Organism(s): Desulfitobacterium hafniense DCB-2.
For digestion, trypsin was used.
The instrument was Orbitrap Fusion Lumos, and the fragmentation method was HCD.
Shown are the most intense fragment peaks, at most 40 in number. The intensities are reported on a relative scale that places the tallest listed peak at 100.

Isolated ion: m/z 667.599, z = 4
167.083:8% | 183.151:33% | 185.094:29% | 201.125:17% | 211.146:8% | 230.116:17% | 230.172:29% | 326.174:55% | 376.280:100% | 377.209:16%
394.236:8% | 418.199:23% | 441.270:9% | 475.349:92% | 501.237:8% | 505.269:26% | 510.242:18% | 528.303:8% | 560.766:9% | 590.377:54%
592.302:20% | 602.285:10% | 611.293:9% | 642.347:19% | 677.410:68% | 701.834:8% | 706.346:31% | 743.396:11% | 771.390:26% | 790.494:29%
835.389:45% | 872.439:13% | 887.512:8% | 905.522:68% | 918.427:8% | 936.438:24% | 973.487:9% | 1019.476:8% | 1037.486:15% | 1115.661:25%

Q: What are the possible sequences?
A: [TMT6plex]-M[Oxidation]QSNETTTTQANPIDLSDVK[TMT6plex] (99%)

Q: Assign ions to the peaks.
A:
183.151	int. PI-CO
201.125	int. LS
211.146	int. PI
230.116	int. TQ
230.172	intact tag
326.174	int. PID
376.280	y_1
377.209	b_1
441.270	b_2-CH4SO
475.349	y_2
505.269	b_2
528.303	b_3-CH4SO
590.377	y_3
592.302	b_3
642.347	b_4-CH4SO
677.410	y_4
706.346	b_4
771.390	b_5-CH4SO
790.494	y_5
835.389	b_5
872.439	b_6-CH4SO
887.512	y_6-H2O
905.522	y_6
918.427	b_6-H2O
936.438	b_6
973.487	b_7-CH4SO
1019.476	b_7-H2O
1037.486	b_7
1115.661	y_8

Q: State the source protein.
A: Uncharacterized protein (Dhaf_1039, B8FZM5), residues 1 to 20.

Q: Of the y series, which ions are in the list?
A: y1, y2, y3, y4, y5, y6 and y8.